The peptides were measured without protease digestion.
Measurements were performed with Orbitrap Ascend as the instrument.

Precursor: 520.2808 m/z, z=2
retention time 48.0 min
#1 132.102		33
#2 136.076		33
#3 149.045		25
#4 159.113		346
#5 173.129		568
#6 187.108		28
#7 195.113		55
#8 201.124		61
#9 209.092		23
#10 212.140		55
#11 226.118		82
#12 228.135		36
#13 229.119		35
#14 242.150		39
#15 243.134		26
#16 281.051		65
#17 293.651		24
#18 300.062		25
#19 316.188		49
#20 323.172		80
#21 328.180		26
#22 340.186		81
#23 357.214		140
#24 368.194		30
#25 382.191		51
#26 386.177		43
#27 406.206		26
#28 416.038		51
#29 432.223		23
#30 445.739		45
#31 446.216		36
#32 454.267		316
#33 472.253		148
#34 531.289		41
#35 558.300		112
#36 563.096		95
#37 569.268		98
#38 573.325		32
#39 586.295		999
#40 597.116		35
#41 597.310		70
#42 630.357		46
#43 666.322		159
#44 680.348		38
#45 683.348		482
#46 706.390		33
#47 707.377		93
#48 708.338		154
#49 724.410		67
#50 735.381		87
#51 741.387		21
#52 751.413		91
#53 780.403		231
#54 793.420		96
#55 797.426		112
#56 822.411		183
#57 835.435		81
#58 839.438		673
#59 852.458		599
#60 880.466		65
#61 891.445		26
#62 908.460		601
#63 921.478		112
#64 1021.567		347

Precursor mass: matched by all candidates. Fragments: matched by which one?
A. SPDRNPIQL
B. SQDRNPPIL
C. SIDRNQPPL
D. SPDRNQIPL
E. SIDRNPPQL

E = SIDRNPPQL.

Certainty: 0.99
Matched peaks: 132.102 y1+, 357.214 y3+, 454.267 y4+, 724.410 y6+, 839.438 y7+, 201.124 b2+, 472.253 b4+, 586.295 b5+, 293.651 b5++, 683.348 b6+, 780.403 b7+, 908.460 b8+, 242.150 y2-H2O+, 243.134 y2-NH3+, 340.186 y3-NH3+, 822.411 y7-NH3+, 569.268 b5-NH3+, 666.322 b6-NH3+, 382.191 b7-NH3++, 446.216 b8-NH3++, 173.129 a2+, 558.300 a5+, 880.466 a8+, 195.113 int(PP), 226.118 int(PQ), 229.119 int(ID), 323.172 int(PPQ), 386.177 int(DRN)